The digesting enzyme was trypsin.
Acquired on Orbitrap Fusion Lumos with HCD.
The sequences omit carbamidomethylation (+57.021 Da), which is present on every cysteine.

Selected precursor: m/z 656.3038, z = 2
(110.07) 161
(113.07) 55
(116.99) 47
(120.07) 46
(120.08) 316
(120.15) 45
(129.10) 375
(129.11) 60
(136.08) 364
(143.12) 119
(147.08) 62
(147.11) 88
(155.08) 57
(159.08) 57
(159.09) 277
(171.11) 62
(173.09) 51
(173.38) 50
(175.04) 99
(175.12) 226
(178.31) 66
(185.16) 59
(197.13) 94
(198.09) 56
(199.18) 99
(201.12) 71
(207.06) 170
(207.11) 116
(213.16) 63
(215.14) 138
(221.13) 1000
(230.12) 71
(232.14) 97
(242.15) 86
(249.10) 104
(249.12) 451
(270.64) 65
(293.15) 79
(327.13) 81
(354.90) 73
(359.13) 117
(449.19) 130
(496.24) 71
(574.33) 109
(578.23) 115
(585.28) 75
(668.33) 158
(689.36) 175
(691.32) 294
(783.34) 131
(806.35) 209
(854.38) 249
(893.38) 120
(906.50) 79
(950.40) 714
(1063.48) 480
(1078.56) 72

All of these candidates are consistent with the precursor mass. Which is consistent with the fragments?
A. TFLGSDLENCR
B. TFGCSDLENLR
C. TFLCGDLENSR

TFLGSDLENCR, option A. Tally of matched b and y ions: 9 for A, 3 for B and 4 for C.

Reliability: 0.99
Matched peaks: 120.08 immonium F | 143.12 internal-LG-CO | 171.11 internal-LG | 175.12 y1 | 221.13 a2 | 249.12 b2 | 449.19 y3 | 578.23 y4 | 691.32 y5 | 806.35 y6 | 893.38 y7 | 950.40 y8 | 1063.48 y9